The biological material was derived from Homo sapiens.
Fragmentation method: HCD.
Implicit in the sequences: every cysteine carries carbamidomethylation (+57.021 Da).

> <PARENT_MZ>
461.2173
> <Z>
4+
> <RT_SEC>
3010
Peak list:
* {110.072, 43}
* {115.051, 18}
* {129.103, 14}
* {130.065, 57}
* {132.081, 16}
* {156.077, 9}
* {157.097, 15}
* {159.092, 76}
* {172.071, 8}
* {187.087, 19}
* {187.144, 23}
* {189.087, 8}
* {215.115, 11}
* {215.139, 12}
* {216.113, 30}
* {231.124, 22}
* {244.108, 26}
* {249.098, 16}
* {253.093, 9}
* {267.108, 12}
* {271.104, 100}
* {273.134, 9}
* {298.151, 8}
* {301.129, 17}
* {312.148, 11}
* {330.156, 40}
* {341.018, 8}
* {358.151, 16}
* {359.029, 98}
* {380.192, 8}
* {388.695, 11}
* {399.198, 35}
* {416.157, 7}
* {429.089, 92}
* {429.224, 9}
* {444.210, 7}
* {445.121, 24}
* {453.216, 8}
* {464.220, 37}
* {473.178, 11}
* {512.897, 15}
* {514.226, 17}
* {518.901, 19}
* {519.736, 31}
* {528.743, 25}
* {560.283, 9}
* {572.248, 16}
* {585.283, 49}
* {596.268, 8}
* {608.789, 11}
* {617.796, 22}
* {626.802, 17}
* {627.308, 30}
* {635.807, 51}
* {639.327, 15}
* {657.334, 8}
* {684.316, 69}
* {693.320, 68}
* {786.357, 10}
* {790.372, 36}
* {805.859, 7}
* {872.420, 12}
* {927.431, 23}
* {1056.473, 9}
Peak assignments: {"y2": 271.104, "y3": 399.198, "y4": 514.226, "y5": 627.308, "y6": 790.372, "y7": 927.431, "y7(2+)": 464.220, "y8": 1056.473, "y8(2+)": 528.743, "y9(2+)": 585.283, "y10(2+)": 635.807, "y11(2+)": 693.320, "y12(2+)": 786.357, "b2": 157.097, "b6": 572.248, "y2-18": 253.093, "y8-18(2+)": 519.736, "y10-18(2+)": 626.802, "y11-18(2+)": 684.316, "y13-18(2+)": 805.859, "a2": 129.103, "internal-GG": 115.051, "internal-GGG": 172.071, "internal-TL-28": 187.144, "internal-TL": 215.139, "internal-GW-28": 216.113, "internal-GW": 244.108, "internal-EH-18": 249.098, "internal-EH": 267.108, "internal-HY-28": 273.134, "internal-HY": 301.129, "internal-GGGW": 358.151, "internal-LEH": 380.192, "internal-GGWD": 416.157, "imm H": 110.072, "imm W": 159.092}
Rank 1: VGGGWDTLEHYLDKHD (confidence 99%)
Modifications: none; Theoretical neutral mass: 1840.8380 Da; Precursor error: +1.1 ppm; Bond coverage: 12 of 15; Measured neutral mass: 1840.840 Da; Stretches of unproven order: V1-G2, H15-D16